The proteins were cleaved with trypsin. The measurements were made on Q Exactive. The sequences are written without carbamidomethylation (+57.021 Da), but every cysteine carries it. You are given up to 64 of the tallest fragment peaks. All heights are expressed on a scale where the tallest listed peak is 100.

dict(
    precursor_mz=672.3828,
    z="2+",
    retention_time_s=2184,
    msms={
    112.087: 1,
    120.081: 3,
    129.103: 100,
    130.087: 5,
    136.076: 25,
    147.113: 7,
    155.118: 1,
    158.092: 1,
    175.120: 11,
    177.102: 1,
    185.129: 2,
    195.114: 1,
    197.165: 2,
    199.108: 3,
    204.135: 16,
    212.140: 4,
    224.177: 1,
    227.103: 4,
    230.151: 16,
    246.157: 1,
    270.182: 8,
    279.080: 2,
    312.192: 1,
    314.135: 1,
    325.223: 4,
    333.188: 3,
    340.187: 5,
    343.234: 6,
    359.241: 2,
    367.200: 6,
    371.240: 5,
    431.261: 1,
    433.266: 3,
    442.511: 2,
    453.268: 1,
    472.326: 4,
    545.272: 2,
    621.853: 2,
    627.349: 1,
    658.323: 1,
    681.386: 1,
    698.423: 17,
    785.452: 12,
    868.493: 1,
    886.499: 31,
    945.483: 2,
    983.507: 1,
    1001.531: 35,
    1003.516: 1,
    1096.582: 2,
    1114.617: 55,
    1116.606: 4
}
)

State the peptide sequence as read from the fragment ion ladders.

Since the precursor at m/z 672.3828 has charge 2+, its neutral mass is 1342.751 Da.

y-ion series, C-terminus onward, starting at 19.018 (water plus a proton):
y1 175.120: +156.102 = R
y2 246.157: +71.037 = A
y3 359.241: +113.084 = L/I
y4 472.326: +113.085 = L/I
y6 698.423: +226.097 = maybe E + P; order not shown
y7 785.452: +87.029 = S
y8 886.499: +101.047 = T
y9 1001.531: +115.032 = D
y10 1114.617: +113.086 = L/I
How far from the last y ion to MH+? 229.14 = maybe K + T; order not shown

b series, N-terminal residue first, counted from a proton (1.007):
b2 230.151: +229.144 = maybe K + T; order not shown
b3 343.234: +113.083 = L/I

Combined: (229.144 Da)LDTS(226.097 Da)LLAR. These steps give only the mass of each gap. Mass does not tell L from I, so L stands for either.

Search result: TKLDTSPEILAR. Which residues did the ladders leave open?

Gap 229.144 -> TK (229.143)
Gap 226.097 -> PE (226.095)
The whole peptide comes to 1342.746 Da, against 1342.751 measured.

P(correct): 0.99
Fragment annotation: 175.12 = y1 | 246.16 = y2 | 359.24 = y3 | 472.33 = y4 | 698.42 = y6 | 785.45 = y7 | 886.50 = y8 | 1001.53 = y9 | 1114.62 = y10 | 621.85 = y11++ | 230.15 = b2 | 343.23 = b3 | 158.09 = y1-NH3 | 868.49 = y8-H2O | 212.14 = b2-H2O | 325.22 = b3-H2O | 185.13 = internal-LA | 199.11 = internal-PE-CO | 227.10 = internal-PE | 314.14 = internal-SPE | 340.19 = internal-PEI | 112.09 = immonium R-NH3